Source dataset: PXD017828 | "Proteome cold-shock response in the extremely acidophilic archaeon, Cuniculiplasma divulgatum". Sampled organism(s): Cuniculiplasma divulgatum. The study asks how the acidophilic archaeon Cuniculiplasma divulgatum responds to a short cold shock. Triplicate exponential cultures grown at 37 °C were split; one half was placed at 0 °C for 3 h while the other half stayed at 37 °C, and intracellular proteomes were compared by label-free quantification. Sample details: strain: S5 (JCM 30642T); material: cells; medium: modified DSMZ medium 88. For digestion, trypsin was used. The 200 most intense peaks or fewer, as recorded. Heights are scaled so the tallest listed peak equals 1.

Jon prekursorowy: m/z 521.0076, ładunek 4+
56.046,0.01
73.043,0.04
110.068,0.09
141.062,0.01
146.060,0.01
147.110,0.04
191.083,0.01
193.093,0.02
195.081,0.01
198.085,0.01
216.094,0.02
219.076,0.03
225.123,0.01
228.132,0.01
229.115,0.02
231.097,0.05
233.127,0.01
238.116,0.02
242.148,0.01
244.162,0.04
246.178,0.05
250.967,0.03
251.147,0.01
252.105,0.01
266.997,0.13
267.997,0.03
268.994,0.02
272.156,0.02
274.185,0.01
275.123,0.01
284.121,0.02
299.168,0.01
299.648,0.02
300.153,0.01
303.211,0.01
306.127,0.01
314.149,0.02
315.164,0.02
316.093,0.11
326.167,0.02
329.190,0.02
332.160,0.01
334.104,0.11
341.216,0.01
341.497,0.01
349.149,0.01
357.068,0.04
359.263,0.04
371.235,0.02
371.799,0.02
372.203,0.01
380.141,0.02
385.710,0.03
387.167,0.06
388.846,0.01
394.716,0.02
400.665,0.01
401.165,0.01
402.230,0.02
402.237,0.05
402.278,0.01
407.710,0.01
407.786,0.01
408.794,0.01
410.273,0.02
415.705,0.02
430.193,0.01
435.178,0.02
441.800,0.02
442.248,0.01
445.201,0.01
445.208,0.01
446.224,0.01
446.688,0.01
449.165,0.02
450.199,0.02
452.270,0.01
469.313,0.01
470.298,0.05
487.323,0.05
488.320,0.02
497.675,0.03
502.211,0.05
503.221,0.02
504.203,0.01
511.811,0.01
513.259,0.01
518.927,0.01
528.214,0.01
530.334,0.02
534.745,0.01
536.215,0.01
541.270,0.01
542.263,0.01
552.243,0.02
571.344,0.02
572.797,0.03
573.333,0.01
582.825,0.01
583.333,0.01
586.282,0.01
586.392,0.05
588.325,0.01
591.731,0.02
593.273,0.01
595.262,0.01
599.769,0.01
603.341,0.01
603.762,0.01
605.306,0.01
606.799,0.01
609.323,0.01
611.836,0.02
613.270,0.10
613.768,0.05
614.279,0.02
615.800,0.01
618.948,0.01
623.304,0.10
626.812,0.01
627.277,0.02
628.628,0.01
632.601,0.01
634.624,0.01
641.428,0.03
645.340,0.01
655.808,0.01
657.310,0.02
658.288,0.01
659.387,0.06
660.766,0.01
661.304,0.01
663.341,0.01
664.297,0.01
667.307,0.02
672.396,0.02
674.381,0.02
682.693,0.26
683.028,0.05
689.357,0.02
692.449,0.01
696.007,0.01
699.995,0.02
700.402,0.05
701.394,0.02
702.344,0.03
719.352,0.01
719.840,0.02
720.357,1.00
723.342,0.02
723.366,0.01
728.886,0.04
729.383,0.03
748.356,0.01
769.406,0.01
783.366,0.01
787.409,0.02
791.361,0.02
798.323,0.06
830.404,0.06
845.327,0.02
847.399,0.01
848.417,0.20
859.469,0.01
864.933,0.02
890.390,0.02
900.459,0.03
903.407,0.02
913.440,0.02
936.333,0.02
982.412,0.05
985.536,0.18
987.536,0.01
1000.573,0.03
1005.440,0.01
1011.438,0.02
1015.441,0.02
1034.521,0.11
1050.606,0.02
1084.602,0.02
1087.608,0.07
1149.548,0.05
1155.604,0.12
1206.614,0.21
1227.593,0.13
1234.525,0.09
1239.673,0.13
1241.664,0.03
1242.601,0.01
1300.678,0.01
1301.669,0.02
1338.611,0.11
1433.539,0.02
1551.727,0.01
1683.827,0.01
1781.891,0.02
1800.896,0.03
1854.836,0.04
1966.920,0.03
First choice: ILHHNTDQVELVGGQSAPK, carrying a calcium ion in place of two protons (+37.947 Da) at an undetermined site
Chance of being right: 40%
Could also be: another sequence or form 60%
Peaks accounted for:
- 242.148: b4-H2O++
- 244.162: y2
- 251.147: b4++
- 299.168: b5-H2O++
- 372.203: y8++
- 402.237: y4
- 435.178: b7++
- 513.259: y5-NH3
- 613.270: b10++
- 613.768: b10++ isotope
- 618.948: y17+++
- 661.304: b11-NH3++
- 719.352: b12++
- 985.536: y10
- 1084.602: y11
- 1338.611: b11
- 1551.727: b14
- 1854.836: y17